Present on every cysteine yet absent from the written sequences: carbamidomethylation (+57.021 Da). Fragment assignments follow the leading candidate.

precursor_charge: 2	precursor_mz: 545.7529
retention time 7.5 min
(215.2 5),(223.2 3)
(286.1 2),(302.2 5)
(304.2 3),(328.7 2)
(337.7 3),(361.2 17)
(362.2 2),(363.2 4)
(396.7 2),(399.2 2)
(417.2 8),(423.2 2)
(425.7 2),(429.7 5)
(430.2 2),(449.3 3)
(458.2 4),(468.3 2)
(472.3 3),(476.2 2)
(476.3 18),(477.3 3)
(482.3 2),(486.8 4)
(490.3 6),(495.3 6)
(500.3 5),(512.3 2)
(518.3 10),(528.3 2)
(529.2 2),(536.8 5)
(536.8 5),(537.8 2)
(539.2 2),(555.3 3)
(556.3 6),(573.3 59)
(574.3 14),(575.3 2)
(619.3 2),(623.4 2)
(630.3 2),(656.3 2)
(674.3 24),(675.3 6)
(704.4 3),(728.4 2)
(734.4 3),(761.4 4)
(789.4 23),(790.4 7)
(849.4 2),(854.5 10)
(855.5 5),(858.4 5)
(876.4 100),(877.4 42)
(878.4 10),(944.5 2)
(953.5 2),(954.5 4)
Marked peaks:
| m/z | ion |
|---|---|
| 304.2 | y2 +ER |
| 361.2 | y3 +G |
| 476.3 | y4 +N(deam) |
| 573.3 | y5 +P |
| 674.3 | y6 +T |
| 789.4 | y7 +D |
| 876.4 | y8 +S |
| 215.2 | b2 +TL |
| 302.2 | b3 +S |
| 417.2 | b4 +D |
| 518.3 | b5 +T |
| 286.1 | y2-H2O |
| 458.2 | y4-H2O |
| 555.3 | y5-H2O |
| 556.3 | y5-NH3 |
| 656.3 | y6-H2O |
| 858.4 | y8-H2O |
| 399.2 | b4-H2O |
| 500.3 | b5-H2O |
| 490.3 | a5 |
| 362.2 | y3 iso1 |
| 477.3 | y4 iso1 |
| 574.3 | y5 iso1 |
| 675.3 | y6 iso1 |
| 790.4 | y7 iso1 |
| 877.4 | y8 iso1 |
Possible peptides:
1. TLSDTPN(deam)GER	confident
Chemical formula: C43H71N13O20
Calculated monoisotopic mass: 1089.4938 Da
Matched intensity: 75%
Backbone bonds with an ion: 7 of 9
Protein match: MEMO1 family protein MHO1 (MHO1, P47085)
Order taken from the database: T1-L2, E9-R10

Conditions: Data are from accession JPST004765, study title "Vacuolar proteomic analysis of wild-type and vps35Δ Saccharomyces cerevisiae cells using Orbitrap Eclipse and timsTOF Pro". The sample was sourced from Saccharomyces cerevisiae. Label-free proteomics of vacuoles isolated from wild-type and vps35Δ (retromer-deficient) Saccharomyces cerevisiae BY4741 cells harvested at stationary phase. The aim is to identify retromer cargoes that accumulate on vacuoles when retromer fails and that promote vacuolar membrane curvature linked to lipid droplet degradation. Sample conditions: strain: BY4741; material: isolated vacuoles; genotype: vps35 deletion; time: stationary phase. Peptides were generated by digestion with trypsin. Fragment masses are of low resolution, good to about 0.5 m/z.